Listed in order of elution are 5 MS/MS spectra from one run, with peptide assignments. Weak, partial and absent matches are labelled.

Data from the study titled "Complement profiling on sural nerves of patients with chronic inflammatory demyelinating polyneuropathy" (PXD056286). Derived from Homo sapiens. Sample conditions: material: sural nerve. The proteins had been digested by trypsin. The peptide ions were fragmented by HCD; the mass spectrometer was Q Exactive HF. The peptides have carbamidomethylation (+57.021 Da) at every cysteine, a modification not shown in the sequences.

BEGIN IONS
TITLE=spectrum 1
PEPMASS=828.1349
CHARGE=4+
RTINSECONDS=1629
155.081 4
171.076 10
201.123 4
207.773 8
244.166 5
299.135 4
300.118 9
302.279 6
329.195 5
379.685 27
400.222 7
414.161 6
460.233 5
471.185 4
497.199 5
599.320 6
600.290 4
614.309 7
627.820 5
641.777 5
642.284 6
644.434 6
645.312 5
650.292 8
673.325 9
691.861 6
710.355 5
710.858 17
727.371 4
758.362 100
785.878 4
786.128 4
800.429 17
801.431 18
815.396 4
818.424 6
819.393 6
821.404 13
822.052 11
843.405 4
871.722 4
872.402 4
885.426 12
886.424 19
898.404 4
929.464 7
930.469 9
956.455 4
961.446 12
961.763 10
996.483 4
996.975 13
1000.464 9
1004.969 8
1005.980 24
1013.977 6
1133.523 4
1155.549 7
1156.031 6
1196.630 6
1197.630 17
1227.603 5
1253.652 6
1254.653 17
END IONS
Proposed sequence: GFSGLDGAKGDAGPAGPKGEPGSP[+15.9949]GENGAP[+15.9949]GQMGPR
ID confidence: 0.30
Also possible: GFSGLDGAKGDAGPAGPKGEP[+15.9949]GSPGENGAP[+15.9949]GQMGPR (0.05)
Too few site-determining ions to place the modification firmly.
Peaks accounted for (first sequence): 155.081: internal GP; 171.076: internal P[+15.9949]G; 299.135: internal P[+15.9949]GQ; 300.118: internal P[+15.9949]GE; 329.195: y3; 379.685: y7²⁺; 414.161: internal P[+15.9949]GEN; 460.233: y4; 471.185: internal P[+15.9949]GENG; 641.777: y13-NH3²⁺; 642.284: y13-NH3²⁺ 13C; 645.312: y6; 650.292: y13²⁺; 758.362: y7; 885.426: b20²⁺; 886.424: y9; 996.975: b23-H2O²⁺; 1000.464: y10; 1004.969: y21²⁺; 1005.980: b23²⁺; 1133.523: b13

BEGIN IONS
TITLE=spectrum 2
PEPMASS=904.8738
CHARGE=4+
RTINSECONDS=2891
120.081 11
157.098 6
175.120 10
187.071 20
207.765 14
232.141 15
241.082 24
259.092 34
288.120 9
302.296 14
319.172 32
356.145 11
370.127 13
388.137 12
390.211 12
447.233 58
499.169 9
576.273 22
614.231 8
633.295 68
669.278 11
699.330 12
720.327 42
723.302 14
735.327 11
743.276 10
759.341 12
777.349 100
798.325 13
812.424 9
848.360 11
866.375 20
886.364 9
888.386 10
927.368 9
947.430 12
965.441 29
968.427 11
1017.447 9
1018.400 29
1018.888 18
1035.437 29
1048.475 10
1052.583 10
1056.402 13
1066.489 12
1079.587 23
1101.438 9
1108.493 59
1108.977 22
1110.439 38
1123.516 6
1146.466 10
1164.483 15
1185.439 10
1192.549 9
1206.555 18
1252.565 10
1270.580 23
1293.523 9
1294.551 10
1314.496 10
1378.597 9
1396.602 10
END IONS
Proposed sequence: VGFSQSEMVTGEGSPSPEEEEEEEEEGSGEGASGR isolated at M+1
ID confidence: 0.99
Also possible: none
Modifications: none
Cleavages seen: 21 of 34
Peaks accounted for: 120.081: immonium F; 157.098: b2; 175.120: y1; 187.071: internal GE; 232.141: y2; 241.082: internal EE-H2O; 259.092: internal EE; 288.120: internal TGE; 319.172: y3; 356.145: internal PEE; 370.127: internal EEE-H2O; 388.137: internal EEE; 390.211: y4; 447.233: y5; 576.273: y6; 614.231: internal PEEEE; 633.295: y7; 669.278: internal PSPEEE; 720.327: y8; 735.327: b7; 743.276: internal PEEEEE; 759.341: y9-H2O; 777.349: y9; 848.360: b8-H2O; 866.375: b8; 888.386: y10-H2O; 947.430: b9-H2O; 965.441: b9; 1018.400: y19²⁺; 1035.437: y11; 1048.475: b10-H2O; 1066.489: b10; 1101.438: y21-H2O²⁺; 1110.439: y21²⁺; 1123.516: b11; 1146.466: y12-H2O; 1164.483: y12; 1252.565: b12; 1293.523: y13; 1378.597: b14-H2O; 1396.602: b14

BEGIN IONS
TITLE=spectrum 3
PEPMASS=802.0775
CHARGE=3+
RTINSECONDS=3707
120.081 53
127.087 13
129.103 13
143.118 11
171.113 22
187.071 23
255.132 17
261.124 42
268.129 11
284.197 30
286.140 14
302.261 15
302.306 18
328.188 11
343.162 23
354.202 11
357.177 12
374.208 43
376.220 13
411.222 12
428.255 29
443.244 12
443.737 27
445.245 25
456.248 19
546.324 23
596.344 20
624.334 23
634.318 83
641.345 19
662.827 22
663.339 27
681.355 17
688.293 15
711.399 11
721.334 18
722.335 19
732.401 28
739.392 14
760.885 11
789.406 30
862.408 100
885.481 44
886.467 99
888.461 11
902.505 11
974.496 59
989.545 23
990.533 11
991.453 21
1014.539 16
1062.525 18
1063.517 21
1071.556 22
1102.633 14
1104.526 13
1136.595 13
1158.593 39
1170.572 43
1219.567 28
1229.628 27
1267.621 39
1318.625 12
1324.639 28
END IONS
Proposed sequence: unknown

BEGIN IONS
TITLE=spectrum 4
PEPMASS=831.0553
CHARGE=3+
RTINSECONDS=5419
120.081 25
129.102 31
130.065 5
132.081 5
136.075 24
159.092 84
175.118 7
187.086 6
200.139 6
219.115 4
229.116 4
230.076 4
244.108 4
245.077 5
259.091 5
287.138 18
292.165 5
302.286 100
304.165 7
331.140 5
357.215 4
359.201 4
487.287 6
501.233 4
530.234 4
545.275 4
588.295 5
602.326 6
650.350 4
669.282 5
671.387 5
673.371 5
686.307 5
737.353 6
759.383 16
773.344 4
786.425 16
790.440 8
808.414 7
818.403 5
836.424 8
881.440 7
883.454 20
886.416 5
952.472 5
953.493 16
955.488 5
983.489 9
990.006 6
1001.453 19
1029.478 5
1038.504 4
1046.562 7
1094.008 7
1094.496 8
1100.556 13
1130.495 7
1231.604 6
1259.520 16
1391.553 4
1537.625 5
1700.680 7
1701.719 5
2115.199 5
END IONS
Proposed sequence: AKDQNESLDEEMFYKLTSGWV isolated at M+1
ID confidence: 0.99
Also possible: none
Modifications: none
Cleavages seen: 11 of 20
Peaks accounted for: 120.081: immonium F; 136.075: immonium Y; 159.092: immonium W; 200.139: b2; 229.116: internal LD; 244.108: internal GW; 245.077: internal DE; 259.091: internal EE; 292.165: internal YK; 304.165: y2; 331.140: internal SGW; 501.233: b9²⁺; 669.282: b6-NH3; 686.307: b6; 773.344: b7; 790.440: y7; 886.416: b8; 953.493: y8; 1001.453: b9; 1094.008: b19²⁺; 1100.556: y9; 1130.495: b10; 1231.604: y10; 1259.520: b11; 1537.625: b13; 1700.680: b14

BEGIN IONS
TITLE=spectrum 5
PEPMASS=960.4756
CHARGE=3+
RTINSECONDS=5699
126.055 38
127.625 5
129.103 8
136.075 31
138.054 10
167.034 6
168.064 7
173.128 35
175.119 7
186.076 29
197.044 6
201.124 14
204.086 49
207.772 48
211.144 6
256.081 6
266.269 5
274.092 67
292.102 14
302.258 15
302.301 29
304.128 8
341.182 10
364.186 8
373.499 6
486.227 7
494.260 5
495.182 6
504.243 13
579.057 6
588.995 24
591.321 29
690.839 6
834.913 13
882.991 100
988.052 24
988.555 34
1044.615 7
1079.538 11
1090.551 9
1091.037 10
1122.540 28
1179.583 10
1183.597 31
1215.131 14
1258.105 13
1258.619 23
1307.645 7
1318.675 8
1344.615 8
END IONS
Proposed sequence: SLYSAISLFN[+0.9840]NPVKYWEM[+15.9949]QPATFR
ID confidence: 0.40
Also possible: SLYSAISLFNN[+0.9840]PVKYWEM[+15.9949]QPATFR (0.35)
Too few site-determining ions to place the modification firmly.
Peaks accounted for (first sequence): 136.075: immonium Y; 173.128: a2; 175.119: y1; 201.124: b2; 364.186: b3; 504.243: b5-H2O; 591.321: y5; 834.913: y13²⁺; 1079.538: y17²⁺; 1179.583: y19²⁺; 1258.619: y21²⁺; 1344.615: y10